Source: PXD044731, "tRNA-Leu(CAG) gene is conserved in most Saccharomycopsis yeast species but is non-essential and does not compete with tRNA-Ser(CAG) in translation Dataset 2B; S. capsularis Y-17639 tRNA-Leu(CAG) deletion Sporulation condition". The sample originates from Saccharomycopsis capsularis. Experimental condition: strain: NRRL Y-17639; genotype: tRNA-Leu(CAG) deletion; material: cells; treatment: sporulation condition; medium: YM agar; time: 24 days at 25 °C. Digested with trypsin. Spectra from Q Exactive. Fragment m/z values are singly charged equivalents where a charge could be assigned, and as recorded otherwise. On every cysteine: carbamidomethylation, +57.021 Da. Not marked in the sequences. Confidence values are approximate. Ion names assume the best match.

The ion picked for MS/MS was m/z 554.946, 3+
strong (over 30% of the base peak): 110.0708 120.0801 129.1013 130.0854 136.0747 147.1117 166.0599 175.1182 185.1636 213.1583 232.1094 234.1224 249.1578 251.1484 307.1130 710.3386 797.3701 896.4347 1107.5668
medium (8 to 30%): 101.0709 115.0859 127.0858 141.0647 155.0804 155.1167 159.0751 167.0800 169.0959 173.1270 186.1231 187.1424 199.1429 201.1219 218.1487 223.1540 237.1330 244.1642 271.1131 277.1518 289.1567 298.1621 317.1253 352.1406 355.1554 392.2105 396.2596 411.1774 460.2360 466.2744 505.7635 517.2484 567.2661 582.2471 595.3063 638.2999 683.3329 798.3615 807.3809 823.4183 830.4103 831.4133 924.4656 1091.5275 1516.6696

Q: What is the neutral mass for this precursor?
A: Neutral mass: 1661.816 Da; formula: (m/z − 1.00728) × 3.

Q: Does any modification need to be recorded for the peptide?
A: No reportable modification.

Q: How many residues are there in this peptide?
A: The peptide is 14 residues long.

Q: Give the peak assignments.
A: y1 +K = 147.1117, y3 +YR = 466.2744, y4 +E = 595.3063, y4²⁺ = 298.1621, y5 +D = 710.3386, y6 +I = 823.4183, y7 +T = 924.4656, y13³⁺ = 517.2484, b2 +LH = 251.1484, b3 +C = 411.1774, b5 +VG = 567.2661, b6 +A = 638.2999, y1-H2O = 129.1013, y1-NH3 = 130.0854, y4-H2O²⁺ = 289.1567, a2 = 223.1540, int. CVG = 317.1253, immonium H = 110.0708, immonium Y = 136.0747

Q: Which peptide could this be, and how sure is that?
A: LHCVGATTIDEYRK (0.99)